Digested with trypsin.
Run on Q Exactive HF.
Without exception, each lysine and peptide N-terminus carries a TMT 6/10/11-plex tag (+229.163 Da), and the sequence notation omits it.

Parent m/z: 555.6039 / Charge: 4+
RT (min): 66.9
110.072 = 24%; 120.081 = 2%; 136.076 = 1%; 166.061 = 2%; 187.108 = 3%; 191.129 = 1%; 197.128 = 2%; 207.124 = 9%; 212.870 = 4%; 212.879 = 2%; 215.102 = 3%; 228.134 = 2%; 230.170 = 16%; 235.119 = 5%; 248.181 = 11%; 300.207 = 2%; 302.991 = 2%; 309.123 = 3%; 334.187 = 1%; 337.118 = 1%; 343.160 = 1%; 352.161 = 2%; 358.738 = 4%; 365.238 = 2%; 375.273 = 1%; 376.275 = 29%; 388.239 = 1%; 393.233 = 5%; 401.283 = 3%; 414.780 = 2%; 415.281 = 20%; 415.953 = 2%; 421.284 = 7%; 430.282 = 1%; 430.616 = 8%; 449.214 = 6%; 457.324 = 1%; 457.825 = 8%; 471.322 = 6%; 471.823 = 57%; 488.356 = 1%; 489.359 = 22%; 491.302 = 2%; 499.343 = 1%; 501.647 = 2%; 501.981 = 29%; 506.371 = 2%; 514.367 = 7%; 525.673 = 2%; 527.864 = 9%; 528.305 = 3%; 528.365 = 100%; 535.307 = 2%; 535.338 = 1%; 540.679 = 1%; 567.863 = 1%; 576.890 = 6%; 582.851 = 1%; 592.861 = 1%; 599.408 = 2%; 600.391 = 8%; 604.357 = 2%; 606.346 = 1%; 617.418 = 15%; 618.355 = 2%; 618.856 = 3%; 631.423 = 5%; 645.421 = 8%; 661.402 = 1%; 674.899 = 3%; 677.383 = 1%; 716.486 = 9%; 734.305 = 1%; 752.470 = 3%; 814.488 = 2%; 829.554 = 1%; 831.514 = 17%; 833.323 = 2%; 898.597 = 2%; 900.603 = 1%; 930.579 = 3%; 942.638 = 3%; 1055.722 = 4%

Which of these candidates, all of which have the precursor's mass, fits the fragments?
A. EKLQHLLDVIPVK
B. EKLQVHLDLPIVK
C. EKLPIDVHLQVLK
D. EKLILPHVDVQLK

EKLILPHVDVQLK, candidate D.

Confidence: 99%
Labelled peaks: 110.072 is immonium H | 187.108 is internal-VD-CO | 207.124 is internal-PH-CO | 215.102 is internal-VD | 228.134 is internal-VQ | 230.170 is tag ion | 235.119 is internal-PH | 334.187 is internal-PHV | 343.160 is internal-DVQ | 352.161 is internal-HVD | 358.738 is b2 2+ | 376.275 is y1 | 415.281 is b3 2+ | 430.616 is b7 3+ | 449.214 is internal-PHVD | 471.823 is b4 2+ | 489.359 is y2 | 501.981 is b9 3+ | 528.365 is b5 2+ | 576.890 is b6 2+ | 582.851 is y8 2+ | 599.408 is y3-H2O | 600.391 is y3-NH3 | 617.418 is y3 | 645.421 is b7 2+ | 716.486 is y4 | 752.470 is b9 2+ | 814.488 is y5-NH3 | 829.554 is b3 | 831.514 is y5 | 930.579 is y6 | 942.638 is b4 | 1055.722 is b5